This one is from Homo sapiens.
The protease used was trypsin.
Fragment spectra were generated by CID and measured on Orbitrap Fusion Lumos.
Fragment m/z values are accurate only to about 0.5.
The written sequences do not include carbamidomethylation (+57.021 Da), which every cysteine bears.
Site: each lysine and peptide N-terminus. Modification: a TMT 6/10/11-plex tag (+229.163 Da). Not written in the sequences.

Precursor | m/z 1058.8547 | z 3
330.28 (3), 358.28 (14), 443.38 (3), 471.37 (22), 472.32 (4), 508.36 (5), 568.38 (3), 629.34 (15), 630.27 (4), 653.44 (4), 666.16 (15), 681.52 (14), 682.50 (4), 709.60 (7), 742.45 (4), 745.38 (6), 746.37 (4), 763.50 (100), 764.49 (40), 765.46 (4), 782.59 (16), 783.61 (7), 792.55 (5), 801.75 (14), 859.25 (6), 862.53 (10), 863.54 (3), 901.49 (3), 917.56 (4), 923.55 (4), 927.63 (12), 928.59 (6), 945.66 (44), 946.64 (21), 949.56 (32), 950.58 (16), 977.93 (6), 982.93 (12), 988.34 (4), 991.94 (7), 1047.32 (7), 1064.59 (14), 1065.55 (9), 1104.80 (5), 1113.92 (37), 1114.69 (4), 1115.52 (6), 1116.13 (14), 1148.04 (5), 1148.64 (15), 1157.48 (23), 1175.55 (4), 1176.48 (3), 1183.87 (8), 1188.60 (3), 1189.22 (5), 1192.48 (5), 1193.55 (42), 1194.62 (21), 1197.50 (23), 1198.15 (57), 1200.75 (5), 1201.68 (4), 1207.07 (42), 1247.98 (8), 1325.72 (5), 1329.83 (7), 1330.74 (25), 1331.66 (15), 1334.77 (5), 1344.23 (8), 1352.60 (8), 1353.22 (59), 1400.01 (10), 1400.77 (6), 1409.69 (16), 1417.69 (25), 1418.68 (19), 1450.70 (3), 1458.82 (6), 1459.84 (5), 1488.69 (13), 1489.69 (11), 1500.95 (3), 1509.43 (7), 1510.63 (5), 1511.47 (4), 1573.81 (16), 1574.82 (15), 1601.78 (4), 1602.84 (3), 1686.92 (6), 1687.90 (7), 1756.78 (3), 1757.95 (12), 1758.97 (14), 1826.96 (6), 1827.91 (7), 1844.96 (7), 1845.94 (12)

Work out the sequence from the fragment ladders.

The neutral mass calculated from the precursor m/z 1058.8547 and charge 3+ is 3173.542 Da.

y series (read from the C-terminus; start 19.018, water plus a proton):
y 508.36: +489.34 = an unread stretch
y 763.50: +255.14 = possibly R + V (order not shown)
y 862.53: +99.03 = V
y 949.56: +87.03 = S
y 1064.59: +115.03 = D
y 1193.55: +128.96 = E
y 1330.74: +137.19 = H
y 1417.69: +86.95 = S
y 1488.69: +71.00 = A
y 1601.78: +113.09 = L/I
y 1845.94: +244.16 = possibly D + E, or F + P, or L/I + M, or M(+15.99) + P (order not shown)
The whole peptide (MH+) lies 1328.61 above the last y ion, matching an unread stretch

The b-ion series, read from the N-terminus, with a start of 1.007 (one proton):
b1 358.28: +357.27 = Q with the terminal +229.16
b2 471.37: +113.09 = L/I
b3 568.38: +97.01 = P
b4 681.52: +113.14 = L/I
b5 782.59: +101.07 = T
b6 945.66: +163.07 = Y
b 1200.75: +255.09 = possibly R + V (order not shown)
b 1329.83: +129.08 = E
b 1458.82: +128.99 = E
b 1573.81: +114.99 = D
b 1686.92: +113.11 = L/I
b 1757.95: +71.03 = A
b 1844.96: +87.01 = S

These steps get as far as QLPLTY[gap 255.09]EEDLASHEDSV[gap 255.14][gap 489.34], leaving the gaps open. L = Leu or Ile.

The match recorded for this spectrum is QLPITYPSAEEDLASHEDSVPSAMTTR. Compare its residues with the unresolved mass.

PSA weighs 255.122, for the gap of 255.09.
PSA weighs 255.122, for the gap of 255.14.
MTTR weighs 489.237, for the gap of 489.34.
The peptide's calculated mass is 3173.539 Da.

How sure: 0.99
Interpreted peaks: 330.28 -> a1, 358.28 -> b1, 443.38 -> a2, 471.37 -> b2, 472.32 -> b2+i, 508.36 -> y4, 568.38 -> b3, 666.16 -> y12(2+), 681.52 -> b4, 682.50 -> b4+i, 709.60 -> y13(2+), 763.50 -> y7, 764.49 -> y7+i, 782.59 -> b5, 783.61 -> b5+i, 801.75 -> y15(2+), 862.53 -> y8, 863.54 -> y8+i, 927.63 -> b6-H2O, 945.66 -> b6, 946.64 -> b6+i, 949.56 -> y9, 950.58 -> y9+i, 1064.59 -> y10, 1065.55 -> y10+i, 1113.92 -> b18(2+), 1115.52 -> y21(2+), 1157.48 -> b19(2+), 1175.55 -> y11-H2O, 1176.48 -> y11-H2O+i, 1193.55 -> y11, 1194.62 -> y11+i, 1197.50 -> y22(2+) or b20-H2O(2+), 1200.75 -> b9, 1201.68 -> b9+i, 1207.07 -> b20(2+), 1247.98 -> y23(2+), 1329.83 -> b10, 1330.74 -> y12, 1331.66 -> y12+i, 1352.60 -> y25(2+), 1400.01 -> b24(2+), 1417.69 -> y13, 1418.68 -> y13+i, 1458.82 -> b11, 1459.84 -> b11+i, 1488.69 -> y14, 1489.69 -> y14+i, 1500.95 -> b26(2+), 1573.81 -> b12, 1574.82 -> b12+i, 1601.78 -> y15, 1602.84 -> y15+i, 1686.92 -> b13, 1687.90 -> b13+i, 1757.95 -> b14, 1758.97 -> b14+i, 1826.96 -> b15-H2O, 1844.96 -> b15, 1845.94 -> y17